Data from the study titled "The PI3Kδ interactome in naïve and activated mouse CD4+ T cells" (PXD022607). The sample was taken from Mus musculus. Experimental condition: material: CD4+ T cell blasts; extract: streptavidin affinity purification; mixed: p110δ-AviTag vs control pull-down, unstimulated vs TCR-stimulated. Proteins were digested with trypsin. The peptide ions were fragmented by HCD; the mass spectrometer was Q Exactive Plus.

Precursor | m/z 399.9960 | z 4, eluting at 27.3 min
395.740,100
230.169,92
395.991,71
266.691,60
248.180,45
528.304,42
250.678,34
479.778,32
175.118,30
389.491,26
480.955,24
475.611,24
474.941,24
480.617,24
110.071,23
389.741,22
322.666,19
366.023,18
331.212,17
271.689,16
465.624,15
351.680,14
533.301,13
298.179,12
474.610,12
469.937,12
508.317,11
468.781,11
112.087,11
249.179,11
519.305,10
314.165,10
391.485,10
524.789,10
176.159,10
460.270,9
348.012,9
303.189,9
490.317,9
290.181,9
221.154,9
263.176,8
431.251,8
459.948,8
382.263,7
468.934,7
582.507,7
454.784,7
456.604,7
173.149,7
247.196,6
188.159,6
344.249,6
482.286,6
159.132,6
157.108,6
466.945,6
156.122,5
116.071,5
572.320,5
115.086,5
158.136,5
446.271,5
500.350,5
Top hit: [TMT6plex]-RRPPAEEK[TMT6plex]R [99%]
Modifications: a TMT 6/10/11-plex tag on the N-terminus and a TMT 6/10/11-plex tag on K8 | Chemical formula: C63[13C]8H123N21[15N]2O18 | Calculated monoisotopic mass: 1595.9626 Da | Mass error: -4.8 ppm | Bond coverage: 6 of 8 | Measured neutral mass: 1595.955 Da
Assigned peaks:
395.740,100 ?
230.169,92 whole tag
395.991,71 ?
266.691,60 y2^2
248.180,45 ?
528.304,42 y7^2
250.678,34 ?
479.778,32 y6^2
175.118,30 y1
389.491,26 ?
480.955,24 ?
475.611,24 ?
474.941,24 ?
480.617,24 ?
110.071,23 ?
389.741,22 ?
322.666,19 ?
366.023,18 ?
331.212,17 y3^2
271.689,16 b2^2
465.624,15 ?
351.680,14 ?
533.301,13 b7^2
298.179,12 ?
474.610,12 ?
469.937,12 ?
508.317,11 ?
468.781,11 b6^2
112.087,11 imm. R-NH3
249.179,11 ?
519.305,10 ?
314.165,10 ?
391.485,10 ?
524.789,10 b7-NH3^2
176.159,10 ?
460.270,9 b6-NH3^2
348.012,9 ?
303.189,9 ?
490.317,9 ?
290.181,9 ?
221.154,9 ?
263.176,8 b2-NH3^2
431.251,8 y5^2
459.948,8 ?
382.263,7 ?
468.934,7 ?
582.507,7 ?
454.784,7 ?
456.604,7 ?
173.149,7 ?
247.196,6 ?
188.159,6 ?
344.249,6 ?
482.286,6 ?
159.132,6 ?
157.108,6 y1-H2O
466.945,6 ?
156.122,5 ?
116.071,5 ?
572.320,5 ?
115.086,5 ?
158.136,5 ?
446.271,5 ?
500.350,5 ?